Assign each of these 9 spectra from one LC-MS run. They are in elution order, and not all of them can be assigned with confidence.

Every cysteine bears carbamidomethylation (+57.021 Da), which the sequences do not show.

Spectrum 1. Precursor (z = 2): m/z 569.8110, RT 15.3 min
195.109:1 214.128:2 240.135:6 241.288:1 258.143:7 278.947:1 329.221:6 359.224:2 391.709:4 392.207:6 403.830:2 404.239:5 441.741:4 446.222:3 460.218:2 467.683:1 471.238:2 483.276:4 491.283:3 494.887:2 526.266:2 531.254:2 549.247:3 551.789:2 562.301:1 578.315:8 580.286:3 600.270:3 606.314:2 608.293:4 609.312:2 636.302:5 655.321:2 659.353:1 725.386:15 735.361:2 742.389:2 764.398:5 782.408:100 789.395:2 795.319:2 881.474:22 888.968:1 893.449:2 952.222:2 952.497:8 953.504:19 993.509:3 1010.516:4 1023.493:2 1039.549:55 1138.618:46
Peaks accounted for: 491.28 y4, 578.32 y5 +S, 725.39 y6 +F, 782.41 y7 +G, 391.71 y7^2, 881.47 y8 +V, 952.50 y9 +A, 1039.55 y10 +S, 258.14 b3 +VSA, 735.36 b8, 764.40 y7-H2O, 240.14 b3-H2O, 1138.62 precursor
Candidate: VSAVGFSSKEK 99%
PTMs: none
Error: +3.9 ppm
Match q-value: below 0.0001

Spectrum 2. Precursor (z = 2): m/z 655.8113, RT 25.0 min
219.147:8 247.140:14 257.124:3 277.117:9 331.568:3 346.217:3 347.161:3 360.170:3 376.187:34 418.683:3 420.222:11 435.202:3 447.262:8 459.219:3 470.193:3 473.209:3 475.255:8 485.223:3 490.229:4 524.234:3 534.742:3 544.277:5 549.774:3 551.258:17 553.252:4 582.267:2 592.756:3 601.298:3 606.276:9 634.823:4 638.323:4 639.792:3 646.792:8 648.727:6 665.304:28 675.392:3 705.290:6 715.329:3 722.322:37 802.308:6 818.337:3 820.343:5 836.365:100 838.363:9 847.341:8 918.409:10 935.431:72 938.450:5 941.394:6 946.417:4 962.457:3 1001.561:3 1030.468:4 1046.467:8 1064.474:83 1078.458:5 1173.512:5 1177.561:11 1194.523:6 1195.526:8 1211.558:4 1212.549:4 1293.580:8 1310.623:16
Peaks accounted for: 420.22 y4, 551.26 y5 +M, 665.30 y6 +N, 722.32 y7 +G, 836.37 y8 +N, 418.68 y8^2, 935.43 y9 +V, 1064.47 y10 +E, 1211.56 y11 +F, 606.28 y11^2, 247.14 b2 +VF, 376.19 b3 +E, 475.26 b4 +V, 705.29 y7-NH3, 918.41 y9-NH3, 459.22 y9-H2O^2, 1046.47 y10-H2O, 524.23 y10-NH3^2, 1194.52 y11-NH3, 219.15 a2, 447.26 a4, 277.12 int(FE), 490.23 int(FEVN), 1195.53 y11-NH3 13C
Candidate: VFEVNGNMSSAR 99%
PTMs: none
Error: -0.3 ppm
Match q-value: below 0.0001

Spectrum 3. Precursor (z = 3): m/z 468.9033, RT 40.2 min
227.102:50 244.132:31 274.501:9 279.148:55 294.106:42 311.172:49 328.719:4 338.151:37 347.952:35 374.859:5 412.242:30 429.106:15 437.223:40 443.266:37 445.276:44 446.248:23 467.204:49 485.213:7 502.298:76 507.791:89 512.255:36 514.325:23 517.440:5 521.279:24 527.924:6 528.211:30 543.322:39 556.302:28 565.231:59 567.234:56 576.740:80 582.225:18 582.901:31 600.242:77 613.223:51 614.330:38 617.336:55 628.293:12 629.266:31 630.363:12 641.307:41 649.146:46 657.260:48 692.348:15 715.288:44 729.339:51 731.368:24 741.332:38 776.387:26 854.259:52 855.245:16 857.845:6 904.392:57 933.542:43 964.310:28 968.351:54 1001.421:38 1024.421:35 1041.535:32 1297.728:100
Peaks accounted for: 445.28 y4, 502.30 y5 +G, 528.21 b5, 657.26 b6 +E, 244.13 y2-NH3, 629.27 a6
Candidate: GDFAHEVFGALNK 90%
PTMs: none
Error: +3.3 ppm
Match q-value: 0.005

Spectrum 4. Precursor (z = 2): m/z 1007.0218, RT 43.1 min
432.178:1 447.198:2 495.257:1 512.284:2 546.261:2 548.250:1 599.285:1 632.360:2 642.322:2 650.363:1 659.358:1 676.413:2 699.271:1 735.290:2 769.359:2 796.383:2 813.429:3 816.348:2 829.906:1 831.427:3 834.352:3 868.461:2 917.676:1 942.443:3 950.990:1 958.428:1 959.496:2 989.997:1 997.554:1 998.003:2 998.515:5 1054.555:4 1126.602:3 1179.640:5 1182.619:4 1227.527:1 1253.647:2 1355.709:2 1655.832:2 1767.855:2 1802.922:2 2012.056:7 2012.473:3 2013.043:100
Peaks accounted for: 676.41 y6, 997.55 y9 +SAY, 1054.56 y10 +G, 1182.62 y12 +GA, 1253.65 y13 +A, 512.28 b5, 659.36 b6 +F, 831.43 b8 +TA, 959.50 b10 +GA, 1767.86 b18, 495.26 b5-NH3, 642.32 b6-NH3, 813.43 b8-H2O, 998.00 precursor-H2O^2, 998.52 precursor-NH3^2, 2013.04 precursor
Candidate: IVGQNFTAGAGSAYSMVIVK 90%
PTMs: none
Error: -5.5 ppm
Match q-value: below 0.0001

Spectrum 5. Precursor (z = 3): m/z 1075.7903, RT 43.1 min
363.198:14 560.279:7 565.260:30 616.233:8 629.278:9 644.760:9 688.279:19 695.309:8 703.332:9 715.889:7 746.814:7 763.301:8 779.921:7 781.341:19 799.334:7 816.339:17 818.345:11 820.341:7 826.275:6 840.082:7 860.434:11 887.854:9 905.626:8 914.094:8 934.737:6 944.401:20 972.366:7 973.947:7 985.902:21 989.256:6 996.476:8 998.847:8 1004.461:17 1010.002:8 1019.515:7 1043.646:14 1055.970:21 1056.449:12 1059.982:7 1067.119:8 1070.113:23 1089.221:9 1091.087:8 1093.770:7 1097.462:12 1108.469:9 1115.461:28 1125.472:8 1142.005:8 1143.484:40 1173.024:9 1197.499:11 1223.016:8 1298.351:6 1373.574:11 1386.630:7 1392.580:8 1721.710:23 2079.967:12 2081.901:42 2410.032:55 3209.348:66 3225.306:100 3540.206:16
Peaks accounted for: 363.20 y3 +STR, 565.26 y5 +SD, 781.34 y7 +SE, 944.40 y8 +Y, 1115.46 y10 +GN, 1392.58 y12 +NY, 1721.71 y15 +DVD, 2410.03 y21, 688.28 b6, 816.34 b7 +Q, 1143.48 b10 +PTE, 1097.46 y10-H2O, 1125.47 b10-H2O, 1386.63 b12-NH3, 1070.11 precursor-NH3^3
Candidate: SLQEDDQPTEIFTDVDNYGNYSESDSTR 90%
PTMs: none
Error: -1.6 ppm
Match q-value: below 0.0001

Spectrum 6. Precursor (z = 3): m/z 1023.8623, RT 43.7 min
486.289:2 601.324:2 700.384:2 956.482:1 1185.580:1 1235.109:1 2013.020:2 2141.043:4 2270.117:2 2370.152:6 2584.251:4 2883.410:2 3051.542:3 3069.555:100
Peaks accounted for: 956.48 y18^2, 2141.04 y20 +QT, 2370.15 y22 +TQ, 1185.58 y22^2, 1235.11 y23^2 +V, 2584.25 y24 +D, 2883.41 y27 +SVL, 486.29 b5, 601.32 b6 +D, 700.38 b7 +V
Candidate: VSSVLDVTQQTGDFENYKVNGGIGVISSR 90%
PTMs: none
Error: +7.7 ppm
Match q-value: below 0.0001

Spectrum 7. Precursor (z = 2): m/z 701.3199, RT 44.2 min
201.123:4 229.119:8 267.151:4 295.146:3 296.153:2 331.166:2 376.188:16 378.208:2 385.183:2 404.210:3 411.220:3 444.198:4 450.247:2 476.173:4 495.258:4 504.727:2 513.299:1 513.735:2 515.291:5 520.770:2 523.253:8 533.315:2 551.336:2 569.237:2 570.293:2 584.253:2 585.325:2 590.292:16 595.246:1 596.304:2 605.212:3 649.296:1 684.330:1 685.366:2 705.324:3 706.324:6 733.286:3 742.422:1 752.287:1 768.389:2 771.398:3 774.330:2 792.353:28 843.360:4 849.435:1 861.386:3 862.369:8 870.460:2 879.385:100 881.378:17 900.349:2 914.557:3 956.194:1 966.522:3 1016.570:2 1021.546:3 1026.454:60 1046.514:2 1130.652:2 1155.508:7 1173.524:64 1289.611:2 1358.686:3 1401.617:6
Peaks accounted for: 404.21 y3 +EQK, 590.29 y4 +W, 705.32 y5 +D, 792.35 y6 +S, 879.39 y7 +S, 1026.45 y8 +F, 513.74 y8^2, 1173.52 y9 +F, 229.12 b2 +DI, 376.19 b3 +F, 523.25 b4 +F, 861.39 y7-H2O, 862.37 y7-NH3, 504.73 y8-H2O^2, 1155.51 y9-H2O, 201.12 a2, 495.26 a4, 267.15 int(FF-CO), 295.15 int(FF)
Candidate: DIFFSSDWEQK 99%
PTMs: none
Error: +0.3 ppm
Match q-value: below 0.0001

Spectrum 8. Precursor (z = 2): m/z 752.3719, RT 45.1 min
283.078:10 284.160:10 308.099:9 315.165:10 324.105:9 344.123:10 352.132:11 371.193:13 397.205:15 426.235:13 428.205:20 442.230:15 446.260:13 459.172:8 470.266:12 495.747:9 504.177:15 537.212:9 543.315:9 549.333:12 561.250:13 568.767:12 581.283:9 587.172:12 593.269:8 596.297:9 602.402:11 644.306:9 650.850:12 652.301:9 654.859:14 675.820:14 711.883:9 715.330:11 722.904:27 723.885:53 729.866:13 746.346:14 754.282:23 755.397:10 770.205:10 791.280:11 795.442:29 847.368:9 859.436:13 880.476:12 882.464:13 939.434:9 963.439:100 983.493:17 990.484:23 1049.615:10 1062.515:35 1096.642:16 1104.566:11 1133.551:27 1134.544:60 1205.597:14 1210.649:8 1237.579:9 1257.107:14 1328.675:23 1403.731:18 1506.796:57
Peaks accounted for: 446.26 y4, 963.44 y8, 1062.52 y9 +V, 1133.55 y10 +A, 371.19 b4, 442.23 b5 +A, 315.17 y3-H2O
Candidate: DAIAAVCDEILEGK 90%
PTMs: only the fixed ones
Error: +0.4 ppm
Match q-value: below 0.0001

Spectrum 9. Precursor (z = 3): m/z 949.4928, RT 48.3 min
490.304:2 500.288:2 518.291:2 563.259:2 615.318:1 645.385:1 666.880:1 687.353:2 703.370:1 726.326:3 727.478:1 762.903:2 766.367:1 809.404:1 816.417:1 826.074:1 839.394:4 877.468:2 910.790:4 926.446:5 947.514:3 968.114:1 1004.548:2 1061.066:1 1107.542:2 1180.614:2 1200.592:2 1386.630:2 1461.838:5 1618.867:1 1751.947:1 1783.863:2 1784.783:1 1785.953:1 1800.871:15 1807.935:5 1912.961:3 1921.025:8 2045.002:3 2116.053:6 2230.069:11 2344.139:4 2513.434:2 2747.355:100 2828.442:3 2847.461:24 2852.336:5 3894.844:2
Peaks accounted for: 563.26 y4, 726.33 y5 +Y, 839.39 y6 +I, 926.45 y7 +S, 1461.84 b14, 1807.94 b18, 1921.03 b19 +I, 1004.55 b20^2 +S, 1061.07 b21^2 +I
Candidate: IPSLITSHSPTTIISSDGISIYQMER 60%

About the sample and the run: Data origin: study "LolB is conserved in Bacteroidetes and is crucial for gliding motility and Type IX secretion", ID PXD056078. The sample originates from Flavobacterium johnsoniae. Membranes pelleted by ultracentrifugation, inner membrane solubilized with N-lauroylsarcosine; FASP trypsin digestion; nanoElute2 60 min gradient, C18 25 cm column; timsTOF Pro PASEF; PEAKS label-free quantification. The digestion used trypsin. MS used: timsTOF Pro.